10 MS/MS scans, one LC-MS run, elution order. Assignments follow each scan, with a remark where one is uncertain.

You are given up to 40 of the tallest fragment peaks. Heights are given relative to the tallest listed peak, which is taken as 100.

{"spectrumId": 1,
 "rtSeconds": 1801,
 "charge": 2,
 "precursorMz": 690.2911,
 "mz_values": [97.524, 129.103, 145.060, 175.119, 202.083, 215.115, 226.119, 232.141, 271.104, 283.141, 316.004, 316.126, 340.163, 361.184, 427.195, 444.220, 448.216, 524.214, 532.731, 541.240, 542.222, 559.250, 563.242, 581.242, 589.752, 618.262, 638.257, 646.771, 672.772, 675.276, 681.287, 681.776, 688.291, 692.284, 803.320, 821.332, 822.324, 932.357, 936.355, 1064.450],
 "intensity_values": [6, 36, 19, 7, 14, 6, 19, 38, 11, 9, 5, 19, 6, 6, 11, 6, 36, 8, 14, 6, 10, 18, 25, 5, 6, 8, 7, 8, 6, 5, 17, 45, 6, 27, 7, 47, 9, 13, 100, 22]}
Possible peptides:
* SGGNKDEEDSEGR	90%
Ion assignments: y8 936.355; y7 821.332; precursor-NH3(2+) 681.776; y2 232.141; y4 448.216; y6 692.284; y5 563.242; y9 1064.450; b4 316.126; b2 145.060; b6 559.250; precursor-H2O(2+) 681.287; y9(2+) 532.731; b3 202.083; b9 932.357; b5-NH3 427.195; b6-NH3 542.222; y12(2+) 646.771; y9-NH3(2+) 524.214; y11(2+) 618.262; y1 175.119; y12-NH3(2+) 638.257; y7-H2O 803.320; b7 688.291; y2-NH3 215.115; b5 444.220; y10(2+) 589.752; y3 361.184; b6-H2O 541.240; y10-NH3(2+) 581.242

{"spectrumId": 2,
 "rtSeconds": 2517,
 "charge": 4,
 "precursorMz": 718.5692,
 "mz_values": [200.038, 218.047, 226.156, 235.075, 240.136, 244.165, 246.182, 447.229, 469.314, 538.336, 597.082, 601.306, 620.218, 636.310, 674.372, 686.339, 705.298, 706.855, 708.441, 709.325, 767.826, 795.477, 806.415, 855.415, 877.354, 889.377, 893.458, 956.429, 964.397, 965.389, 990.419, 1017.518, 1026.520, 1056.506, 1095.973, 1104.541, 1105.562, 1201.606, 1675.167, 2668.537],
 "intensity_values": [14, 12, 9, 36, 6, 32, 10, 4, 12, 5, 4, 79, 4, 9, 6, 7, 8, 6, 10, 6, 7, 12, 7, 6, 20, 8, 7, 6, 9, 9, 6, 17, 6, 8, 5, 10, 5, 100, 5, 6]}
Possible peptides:
* KESGSTDGDSPTEKDAGDSNSGLS[+79.9663]PKPK	90%
Ion assignments: y2 244.165; b9 877.354; y4 469.314; y8-H3PO4 795.477; y7-H3PO4 708.441; y5 636.310; y2-H2O 226.156; b10 964.397; b7 705.298; b18(2+) 889.377; y7 806.415; y8 893.458; b15(2+) 767.826; b2-H2O 240.136; y5-H3PO4 538.336; y8(2+) 447.229

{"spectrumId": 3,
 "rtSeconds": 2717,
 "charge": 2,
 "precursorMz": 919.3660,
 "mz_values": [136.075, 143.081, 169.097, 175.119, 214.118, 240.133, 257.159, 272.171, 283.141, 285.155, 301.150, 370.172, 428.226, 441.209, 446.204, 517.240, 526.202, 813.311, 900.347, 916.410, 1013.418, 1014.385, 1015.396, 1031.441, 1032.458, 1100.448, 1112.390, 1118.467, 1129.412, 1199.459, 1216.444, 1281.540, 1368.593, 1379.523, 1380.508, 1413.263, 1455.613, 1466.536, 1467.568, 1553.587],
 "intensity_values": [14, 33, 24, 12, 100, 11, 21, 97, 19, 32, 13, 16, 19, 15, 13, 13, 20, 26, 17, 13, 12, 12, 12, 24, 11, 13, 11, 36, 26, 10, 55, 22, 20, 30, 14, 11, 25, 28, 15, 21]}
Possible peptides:
* AAAASSYSDNSGTESS[+79.9663]PR	95%
Ion assignments: b3 214.118; y2 272.171; y11 1216.444; y11-H3PO4 1118.467; b2 143.081; b4 285.155; y12 1379.523; y13 1466.536; y10 1129.412; y7 813.311; y14-H3PO4 1455.613; y10-H3PO4 1031.441; y12-H3PO4 1281.540; a4 257.159; y14 1553.587; y4 526.202; y4-H3PO4 428.226; y8 900.347; b6-H2O 441.209; imm(Y) 136.075; int(AAAS) 301.150; y9-H3PO4 916.410; y9+i 1015.396; y1 175.119; y9 1014.385; y10-NH3 1112.390

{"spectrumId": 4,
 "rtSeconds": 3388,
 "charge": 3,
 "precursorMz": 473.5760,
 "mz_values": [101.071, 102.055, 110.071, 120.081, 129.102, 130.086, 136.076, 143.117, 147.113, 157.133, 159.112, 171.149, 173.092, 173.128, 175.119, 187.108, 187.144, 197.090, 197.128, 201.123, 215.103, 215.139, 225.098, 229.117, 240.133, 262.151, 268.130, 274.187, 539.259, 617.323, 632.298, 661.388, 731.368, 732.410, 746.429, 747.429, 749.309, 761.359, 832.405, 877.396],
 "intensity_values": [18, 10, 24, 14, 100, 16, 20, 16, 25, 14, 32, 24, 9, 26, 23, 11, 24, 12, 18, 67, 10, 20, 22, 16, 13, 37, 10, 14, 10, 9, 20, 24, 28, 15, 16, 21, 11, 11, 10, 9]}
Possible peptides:
* DIITVKDEQN[+0.9840]SR	98%
Ion assignments: a2 201.123; y2 262.151; y1 175.119; imm(Q) 101.071; b2 229.117; y6 749.309; y9(2+) 539.259; imm(E) 102.055; y7 877.396

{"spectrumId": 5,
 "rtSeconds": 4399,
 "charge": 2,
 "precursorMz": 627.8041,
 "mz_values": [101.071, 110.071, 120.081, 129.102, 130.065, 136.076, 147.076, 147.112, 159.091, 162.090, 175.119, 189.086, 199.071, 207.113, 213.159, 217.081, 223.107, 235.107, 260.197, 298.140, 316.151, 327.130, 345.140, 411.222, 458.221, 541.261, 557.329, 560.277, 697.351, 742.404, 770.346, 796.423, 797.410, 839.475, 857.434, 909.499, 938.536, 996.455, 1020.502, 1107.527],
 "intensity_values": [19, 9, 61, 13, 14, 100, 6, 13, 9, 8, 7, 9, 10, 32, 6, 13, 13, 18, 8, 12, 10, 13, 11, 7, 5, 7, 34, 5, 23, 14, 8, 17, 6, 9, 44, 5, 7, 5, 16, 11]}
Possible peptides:
* FSYN[+0.9840]GQPAEIK	99%
Ion assignments: imm(Y) 136.076; imm(F) 120.081; y8 857.434; y5 557.329; a2 207.113; imm(Q) 101.071; b2 235.107; y9 1020.502; y7 742.404; y1 147.112; y1-H2O 129.102; int(PAE) 298.140; y10 1107.527; y2 260.197; int(PAEI) 411.222

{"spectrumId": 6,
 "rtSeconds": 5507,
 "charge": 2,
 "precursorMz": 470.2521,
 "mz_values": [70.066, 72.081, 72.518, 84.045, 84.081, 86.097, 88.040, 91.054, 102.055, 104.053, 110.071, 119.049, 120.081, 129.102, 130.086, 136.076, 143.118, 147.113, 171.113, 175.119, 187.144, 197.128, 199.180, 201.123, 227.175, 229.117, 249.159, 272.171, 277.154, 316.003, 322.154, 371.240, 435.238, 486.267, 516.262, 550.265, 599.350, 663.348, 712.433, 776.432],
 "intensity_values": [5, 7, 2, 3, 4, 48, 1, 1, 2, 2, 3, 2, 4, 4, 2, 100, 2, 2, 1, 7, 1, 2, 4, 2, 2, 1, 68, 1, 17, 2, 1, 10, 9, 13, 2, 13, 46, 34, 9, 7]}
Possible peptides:
* YLLDLM[+15.9949]R	99%
Ion assignments: imm(Y) 136.076; a2 249.159; imm(L/I) 86.097; y5-CH4SO 599.350; y5 663.348; b2 277.154; y4 550.265; y4-CH4SO 486.267; y3-CH4SO 371.240; y3 435.238; y6-CH4SO 712.433; y1 175.119; y6 776.432; int(LL-CO) 199.180; int(LL) 227.175; imm(M) 104.053; int(LD-CO) 201.123; y2 322.154; imm(D) 88.040; int(LD) 229.117

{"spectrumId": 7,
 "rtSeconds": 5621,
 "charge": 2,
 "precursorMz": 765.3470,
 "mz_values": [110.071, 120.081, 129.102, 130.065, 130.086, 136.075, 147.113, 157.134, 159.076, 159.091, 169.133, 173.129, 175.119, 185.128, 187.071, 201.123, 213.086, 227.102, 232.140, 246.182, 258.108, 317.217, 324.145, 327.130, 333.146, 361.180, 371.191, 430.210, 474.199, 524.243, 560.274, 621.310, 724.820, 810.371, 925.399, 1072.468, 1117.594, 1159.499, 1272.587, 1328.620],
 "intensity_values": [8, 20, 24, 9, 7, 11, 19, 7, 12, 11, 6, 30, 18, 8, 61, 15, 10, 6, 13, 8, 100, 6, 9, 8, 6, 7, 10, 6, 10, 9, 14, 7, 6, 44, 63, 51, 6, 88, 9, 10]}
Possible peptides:
* DAALSFN[+0.9840]GTQYEGR	99%
Ion assignments: b3 258.108; y10 1159.499; y8 925.399; b2 187.071; y9 1072.468; y7 810.371; int(LS-CO) 173.129; imm(F) 120.081; y1 175.119; int(LS) 201.123; y2 232.140; a2 159.076; imm(Y) 136.075; b4 371.191; y4 524.243; y11 1272.587; int(AL) 185.128; int(AL-CO) 157.134; y3 361.180

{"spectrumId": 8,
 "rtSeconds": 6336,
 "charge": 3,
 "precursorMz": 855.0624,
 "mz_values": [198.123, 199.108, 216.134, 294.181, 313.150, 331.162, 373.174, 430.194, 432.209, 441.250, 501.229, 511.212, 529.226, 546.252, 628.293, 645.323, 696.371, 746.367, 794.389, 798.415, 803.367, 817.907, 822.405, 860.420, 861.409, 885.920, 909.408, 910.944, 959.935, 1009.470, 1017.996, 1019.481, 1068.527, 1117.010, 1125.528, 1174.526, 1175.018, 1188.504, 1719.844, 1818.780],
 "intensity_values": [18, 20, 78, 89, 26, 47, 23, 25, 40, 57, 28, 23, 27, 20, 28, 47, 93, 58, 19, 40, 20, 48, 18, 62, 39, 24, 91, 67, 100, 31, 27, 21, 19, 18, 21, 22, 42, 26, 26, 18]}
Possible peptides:
* SKDTNVTPDDDVSGIRS[+79.9663]PSAFFK	80%
* SKDTNVTPDDDVS[+79.9663]GIRSPSAFFK	15%
The fragments leave the site open.
Ion assignments, assuming the first: y17(2+) 959.935; y6 696.371; y16(2+) 909.408; y2 294.181; b2 216.134; y17-H3PO4(2+) 910.944; y16-H3PO4(2+) 860.420; b7 746.367; y3 441.250; b6 645.323; b3 331.162; y21(2+)+i 1175.018; b4 432.209; y18(2+) 1009.470; y8-H2O(2+) 501.229; b6-NH3 628.293; b5-NH3 529.226; b11 1188.504; b3-H2O 313.150; y16-H3PO4 1719.844; int(DTNV) 430.194; y21(2+) 1174.526; y21-H3PO4(2+) 1125.528; y8 1019.481; y14(2+) 803.367; b2-NH3 199.108; b5 546.252; y20(2+) 1117.010; precursor-H3PO4(3+) 822.405; b2-H2O 198.123

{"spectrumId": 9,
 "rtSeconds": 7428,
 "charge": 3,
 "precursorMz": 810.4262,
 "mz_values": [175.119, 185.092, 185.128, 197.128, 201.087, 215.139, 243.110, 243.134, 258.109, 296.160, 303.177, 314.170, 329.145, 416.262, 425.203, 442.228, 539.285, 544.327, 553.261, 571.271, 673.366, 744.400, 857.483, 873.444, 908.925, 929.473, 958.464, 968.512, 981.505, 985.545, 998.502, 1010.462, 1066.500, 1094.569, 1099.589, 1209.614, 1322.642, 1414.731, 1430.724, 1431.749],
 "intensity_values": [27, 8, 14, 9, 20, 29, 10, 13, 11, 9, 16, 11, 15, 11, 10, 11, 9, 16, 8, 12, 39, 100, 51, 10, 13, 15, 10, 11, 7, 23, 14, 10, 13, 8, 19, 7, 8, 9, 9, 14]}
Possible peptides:
* ELAEQIAKDPSFNQLAEQLQR isolated at M+1	90%
Ion assignments: y6 744.400; y7 857.483; y5 673.366; a2 215.139; y1 175.119; y8 985.545; int(AE) 201.087; y9 1099.589; y4 544.327; y2 303.177; int(AEQ) 329.145; b9 998.502; int(LA) 185.128; b2 243.134; b5 571.271; b3 314.170; y8-NH3 968.512; int(EQ) 258.109; y3 416.262; int(LAEQ) 442.228; b4-H2O 425.203; int(NQ) 243.110; y12 1430.724; b3-H2O 296.160; b10-H2O(2+) 539.285; b5-H2O 553.261; int(PS) 185.092

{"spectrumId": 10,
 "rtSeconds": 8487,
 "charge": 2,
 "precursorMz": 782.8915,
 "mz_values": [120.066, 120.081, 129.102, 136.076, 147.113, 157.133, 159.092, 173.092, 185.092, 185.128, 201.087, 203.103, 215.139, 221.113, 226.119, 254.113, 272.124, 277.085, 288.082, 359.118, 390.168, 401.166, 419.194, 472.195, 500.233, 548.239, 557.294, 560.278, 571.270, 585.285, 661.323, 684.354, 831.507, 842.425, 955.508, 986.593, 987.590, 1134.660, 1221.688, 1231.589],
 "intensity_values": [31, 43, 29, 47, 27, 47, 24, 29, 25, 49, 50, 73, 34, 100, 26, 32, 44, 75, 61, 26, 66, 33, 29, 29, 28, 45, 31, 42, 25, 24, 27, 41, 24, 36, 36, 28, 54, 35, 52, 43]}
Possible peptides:
* LAN[+0.9840]GDIVSAIM[+15.9949]ELTT	95%
Ion assignments: y2 221.113; y2-H2O 203.103; int(IM[+15.9949]E) 390.168; int(N[+0.9840]GD) 288.082; b2 185.128; a2 157.133; b12 1231.589; b7 684.354; b9 842.425; b10 955.508; int(N[+0.9840]GDI) 401.166; y1 120.066; a6 557.294; int(SAIM[+15.9949]) 419.194; int(AN[+0.9840]GD) 359.118; b6 585.285

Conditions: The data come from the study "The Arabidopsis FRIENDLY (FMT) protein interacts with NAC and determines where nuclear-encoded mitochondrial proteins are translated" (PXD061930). Derived from Arabidopsis thaliana. The study asks which proteins are near the Arabidopsis FRIENDLY (FMT) protein during translation, using TurboID proximity labelling. Seedlings expressing Turbo-FMT or the Turbo-YFP control were labelled with biotin, with or without prior cycloheximide to block translation. Biotinylated proteins were purified and identified by LC-MS/MS. Conditions of this sample: material: seedlings; time: 8 days growth, 6 h biotin labelling; medium: liquid medium; extract: streptavidin-purified biotinylated proteins, on-bead trypsin digest. Enzyme used for proteolysis: trypsin. MS instrument: Q Exactive Plus.